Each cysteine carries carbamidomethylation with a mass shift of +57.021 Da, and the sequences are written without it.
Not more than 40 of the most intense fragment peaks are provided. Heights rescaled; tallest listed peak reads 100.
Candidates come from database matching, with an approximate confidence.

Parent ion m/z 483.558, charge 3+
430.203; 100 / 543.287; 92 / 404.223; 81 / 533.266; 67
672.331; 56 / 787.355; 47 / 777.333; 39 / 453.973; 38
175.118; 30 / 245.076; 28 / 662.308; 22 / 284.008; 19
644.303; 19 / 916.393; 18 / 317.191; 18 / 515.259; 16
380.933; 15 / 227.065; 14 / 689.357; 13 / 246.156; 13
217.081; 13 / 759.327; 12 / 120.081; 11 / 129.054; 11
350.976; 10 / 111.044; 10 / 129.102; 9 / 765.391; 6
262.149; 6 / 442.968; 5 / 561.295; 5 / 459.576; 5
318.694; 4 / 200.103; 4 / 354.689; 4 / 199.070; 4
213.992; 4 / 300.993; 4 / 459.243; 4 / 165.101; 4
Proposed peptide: RASDLEDEESAAR
ID confidence: 0.99
Other candidates: none in contention
Chemical formula: C56H93N19O26 | Calculated mass: 1447.6539 Da | Share of listed intensity explained: 78% | From protein: Zinc finger CCCH domain-containing protein 18 (ZC3H18, Q86VM9) | Protein positions: 44-56 | Taxon: Homo sapiens | Observed mass: 1447.652 Da | Residues whose order the peaks leave open: R1-D4
Fragment annotation:
y1: 175.12
y2: 246.16
y3: 317.19
y4: 404.22
y5: 533.27
y6: 662.31
y7: 777.33
b4: 430.20
b5: 543.29
b6: 672.33
b7: 787.36
b8: 916.39
y5-H2O: 515.26
y6-H2O: 644.30
y7-H2O: 759.33
internal-ES-H2O: 199.07
internal-ES: 217.08
internal-ED-H2O: 227.07
internal-ED: 245.08

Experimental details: Origin (species): Homo sapiens. Ion dissociation was performed by HCD.